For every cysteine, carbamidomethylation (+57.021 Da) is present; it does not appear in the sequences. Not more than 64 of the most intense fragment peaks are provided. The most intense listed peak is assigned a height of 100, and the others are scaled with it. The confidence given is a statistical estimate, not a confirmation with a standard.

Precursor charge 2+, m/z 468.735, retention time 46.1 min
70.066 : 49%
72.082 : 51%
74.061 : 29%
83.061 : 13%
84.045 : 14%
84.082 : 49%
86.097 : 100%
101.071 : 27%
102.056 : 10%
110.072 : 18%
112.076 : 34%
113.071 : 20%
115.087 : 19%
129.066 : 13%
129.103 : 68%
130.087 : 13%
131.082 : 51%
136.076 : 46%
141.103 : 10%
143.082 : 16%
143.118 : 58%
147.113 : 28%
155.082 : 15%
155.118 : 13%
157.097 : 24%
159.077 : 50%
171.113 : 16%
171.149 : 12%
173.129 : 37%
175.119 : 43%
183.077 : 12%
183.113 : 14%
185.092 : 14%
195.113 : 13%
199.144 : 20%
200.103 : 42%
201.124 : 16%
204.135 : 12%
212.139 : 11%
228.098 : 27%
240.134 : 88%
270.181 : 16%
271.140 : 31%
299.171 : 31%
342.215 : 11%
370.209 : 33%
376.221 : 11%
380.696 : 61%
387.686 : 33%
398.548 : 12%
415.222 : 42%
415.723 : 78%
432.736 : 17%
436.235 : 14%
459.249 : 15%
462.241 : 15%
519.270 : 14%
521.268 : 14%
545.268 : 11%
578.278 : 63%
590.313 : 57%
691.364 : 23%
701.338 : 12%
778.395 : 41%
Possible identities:
#1 ASSLSDTQK - confident, 99%
PTMs: none; Share of listed intensity explained: 35%; Backbone bonds with an ion: 5 of 8; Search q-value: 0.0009; Observed mass: 935.455 Da; Stretches of unproven order: A1-S2, S5-D6, T7-Q8
Ions assigned:
| m/z | ion |
|---|---|
| 74.06 | imm(T) |
| 84.05 | imm(Q-NH3) |
| 84.08 | imm(K-NH3) |
| 86.10 | imm(L/I) |
| 101.07 | imm(Q) |
| 129.10 | y1-H2O |
| 130.09 | y1-NH3 |
| 131.08 | a2 |
| 147.11 | y1 |
| 159.08 | b2 |
| 228.10 | b3-H2O |
| 376.22 | y3 |
| 380.70 | y7-H2O^2 |
| 578.28 | y5 |
| 691.36 | y6 |
| 778.40 | y7 |

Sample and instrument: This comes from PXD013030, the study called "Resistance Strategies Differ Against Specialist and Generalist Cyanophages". Sample conditions: organism: Synechococcus; treatment: cyanophage infection. The protease here was trypsin. Fragmentation: HCD; instrument: Q Exactive.